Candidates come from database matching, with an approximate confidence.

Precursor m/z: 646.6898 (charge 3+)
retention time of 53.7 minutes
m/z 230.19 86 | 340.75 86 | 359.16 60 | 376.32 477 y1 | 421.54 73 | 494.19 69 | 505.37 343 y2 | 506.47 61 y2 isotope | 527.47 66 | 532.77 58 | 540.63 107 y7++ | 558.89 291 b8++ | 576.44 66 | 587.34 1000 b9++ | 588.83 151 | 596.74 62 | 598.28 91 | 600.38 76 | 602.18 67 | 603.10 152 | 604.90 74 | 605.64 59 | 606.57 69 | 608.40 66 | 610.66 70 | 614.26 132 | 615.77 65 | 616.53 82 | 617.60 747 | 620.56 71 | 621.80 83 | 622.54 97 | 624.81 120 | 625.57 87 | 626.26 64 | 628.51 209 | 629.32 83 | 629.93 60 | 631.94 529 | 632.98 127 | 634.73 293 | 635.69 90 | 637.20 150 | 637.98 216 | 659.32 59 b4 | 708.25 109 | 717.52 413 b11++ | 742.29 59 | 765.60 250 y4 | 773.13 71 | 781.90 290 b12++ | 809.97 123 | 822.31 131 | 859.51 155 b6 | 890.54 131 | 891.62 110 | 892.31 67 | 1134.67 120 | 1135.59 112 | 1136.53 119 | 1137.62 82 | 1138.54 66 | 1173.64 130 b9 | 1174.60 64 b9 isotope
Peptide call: [+229.1629]-TAQETVQEGIFEK[+229.1629] (confident, 99%)
Modified residues: a TMT 6/10/11-plex tag on the N-terminus and a TMT 6/10/11-plex tag on K13 | Chemical formula: C80[13C]8H142N18[15N]2O28 | Monoisotopic mass: 1937.0512 Da | Bonds covered: 6 of 12 | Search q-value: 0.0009 | Source protein: M-phase phosphoprotein 8 (Mphosph8, Q3TYA6) | Location: 299-311 | Precursor neutral mass: 1937.048 Da | Order not fixed by the main ion series: T1-E4, T5-V6, Q7-E8, I10-F11

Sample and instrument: Biological source: Mus musculus. Proteins were cut into peptides with trypsin. MS instrument: Orbitrap Eclipse | fragmentation: CID. Fragments were measured at unit resolution, so match them within 0.5 m/z.